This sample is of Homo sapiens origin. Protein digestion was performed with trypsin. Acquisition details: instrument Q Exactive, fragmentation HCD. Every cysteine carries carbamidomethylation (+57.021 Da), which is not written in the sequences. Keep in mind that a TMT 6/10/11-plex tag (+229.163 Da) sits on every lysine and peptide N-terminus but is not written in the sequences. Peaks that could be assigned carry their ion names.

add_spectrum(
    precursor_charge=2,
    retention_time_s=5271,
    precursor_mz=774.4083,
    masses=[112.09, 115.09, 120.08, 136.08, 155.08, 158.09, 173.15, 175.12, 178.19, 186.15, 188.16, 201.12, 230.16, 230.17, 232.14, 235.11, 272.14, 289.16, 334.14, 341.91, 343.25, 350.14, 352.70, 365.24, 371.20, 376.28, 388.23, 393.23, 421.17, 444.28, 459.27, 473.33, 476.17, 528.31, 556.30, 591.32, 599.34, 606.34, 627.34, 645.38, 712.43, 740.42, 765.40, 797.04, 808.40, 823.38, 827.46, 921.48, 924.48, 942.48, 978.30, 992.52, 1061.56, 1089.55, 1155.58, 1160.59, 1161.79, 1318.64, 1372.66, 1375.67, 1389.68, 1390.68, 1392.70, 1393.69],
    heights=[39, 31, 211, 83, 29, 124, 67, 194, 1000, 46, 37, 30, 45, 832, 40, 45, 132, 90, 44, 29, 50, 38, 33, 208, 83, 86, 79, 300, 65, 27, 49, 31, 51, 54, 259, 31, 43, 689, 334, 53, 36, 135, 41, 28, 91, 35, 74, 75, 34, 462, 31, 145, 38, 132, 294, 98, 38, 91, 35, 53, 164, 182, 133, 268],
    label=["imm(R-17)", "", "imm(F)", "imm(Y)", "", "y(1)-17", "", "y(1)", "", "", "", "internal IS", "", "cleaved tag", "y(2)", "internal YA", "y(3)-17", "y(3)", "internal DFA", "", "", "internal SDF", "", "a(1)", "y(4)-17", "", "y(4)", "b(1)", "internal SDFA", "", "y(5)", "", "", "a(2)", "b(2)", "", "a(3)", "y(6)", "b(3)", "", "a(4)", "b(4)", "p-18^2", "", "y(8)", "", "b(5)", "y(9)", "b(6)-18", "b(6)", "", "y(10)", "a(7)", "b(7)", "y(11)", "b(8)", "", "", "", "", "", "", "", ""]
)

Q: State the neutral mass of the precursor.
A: 1546.802 Da, i.e. (m/z − 1.00728) × 2.

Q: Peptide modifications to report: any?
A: No.

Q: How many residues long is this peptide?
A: It has 12 residues.

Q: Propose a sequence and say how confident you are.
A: YYAISDFAVGGR 0.99

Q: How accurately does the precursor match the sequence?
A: The deviation from the calculated m/z of 774.4064 is +2.4 ppm.

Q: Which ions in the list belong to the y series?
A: y1, y2, y3, y4, y5, y6, y8, y9, y10 and y11.

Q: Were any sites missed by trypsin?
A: No missed sites.